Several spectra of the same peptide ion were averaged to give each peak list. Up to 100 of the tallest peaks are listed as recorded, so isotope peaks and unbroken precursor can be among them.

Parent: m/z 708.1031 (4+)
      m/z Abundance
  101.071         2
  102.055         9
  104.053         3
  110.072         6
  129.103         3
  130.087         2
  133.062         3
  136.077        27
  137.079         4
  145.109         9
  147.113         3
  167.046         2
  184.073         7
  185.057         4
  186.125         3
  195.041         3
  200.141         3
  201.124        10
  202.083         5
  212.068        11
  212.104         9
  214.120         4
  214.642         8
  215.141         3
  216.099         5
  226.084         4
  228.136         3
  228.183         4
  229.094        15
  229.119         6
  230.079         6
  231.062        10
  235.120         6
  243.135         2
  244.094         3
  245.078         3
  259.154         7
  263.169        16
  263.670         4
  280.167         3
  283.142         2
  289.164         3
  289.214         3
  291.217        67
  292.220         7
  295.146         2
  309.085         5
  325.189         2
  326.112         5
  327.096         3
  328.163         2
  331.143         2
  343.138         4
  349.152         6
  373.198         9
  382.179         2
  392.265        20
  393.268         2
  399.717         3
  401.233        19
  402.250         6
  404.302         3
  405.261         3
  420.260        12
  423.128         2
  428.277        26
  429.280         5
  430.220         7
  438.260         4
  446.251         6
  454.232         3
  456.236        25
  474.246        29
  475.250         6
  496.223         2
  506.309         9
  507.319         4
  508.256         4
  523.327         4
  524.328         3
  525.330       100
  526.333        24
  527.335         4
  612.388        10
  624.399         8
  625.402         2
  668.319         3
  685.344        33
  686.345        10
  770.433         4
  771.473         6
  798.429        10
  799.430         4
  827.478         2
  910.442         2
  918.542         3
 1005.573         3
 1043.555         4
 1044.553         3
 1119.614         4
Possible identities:
1) [iTRAQ4plex]-NNTPNLENNNNNNVNSFFVPHK[iTRAQ4plex] [99%]
Modified residues: an iTRAQ 4-plex tag on the N-terminus and an iTRAQ 4-plex tag on K22 | Molecular formula: C116[13C]6H185N37[15N]2O39 | Bond coverage: 13 of 21 | Stretches of unproven order: P4-N5, E7-V14
Fragment ions:
- 102.06: Imm-E
- 110.07: Imm-H
- 145.11: intact tag
- 184.07: internal NS-H2O
- 186.13: internal NV-CO
- 200.14: internal NL-CO
- 202.08: internal NS
- 212.10: internal PN
- 214.12: internal NV
- 214.64: y_2++
- 215.14: internal LE-CO
- 216.10: internal NT
- 226.08: internal EN-H2O
- 228.14: internal NL
- 229.09: internal NN
- 235.12: internal PH
- 243.14: internal LE
- 244.09: internal EN
- 259.15: b_1
- 263.17: y_3++
- 263.67: y_3++ M+1
- 291.22: y_1
- 292.22: y_1 M+1
- 295.15: internal FF
- 325.19: internal PNL
- 328.16: internal NNV
- 331.14: internal NSF-H2O
- 343.14: internal NNN
- 349.15: internal NSF
- 373.20: b_2
- 382.18: internal SFF
- 428.28: y_2
- 429.28: y_2 M+1
- 446.25: a_3
- 454.23: internal PNLE
- 456.24: b_3-H2O
- 474.25: b_3
- 475.25: b_3 M+1
- 496.22: internal NSFF
- 507.32: y_3-H2O
- 525.33: y_3
- 526.33: y_3 M+1
- 527.34: y_3 M+2
- 624.40: y_4
- 625.40: y_4 M+1
- 668.32: b_5-NH3
- 685.34: b_5
- 686.35: b_5 M+1
- 770.43: a_6
- 771.47: y_5
- 798.43: b_6
- 799.43: b_6 M+1
- 910.44: b_7-NH3
- 918.54: y_6
- 1005.57: y_7
- 1119.61: y_8

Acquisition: In terms of species, the sample is from Plasmodium falciparum. The technique used to fragment the peptides was HCD.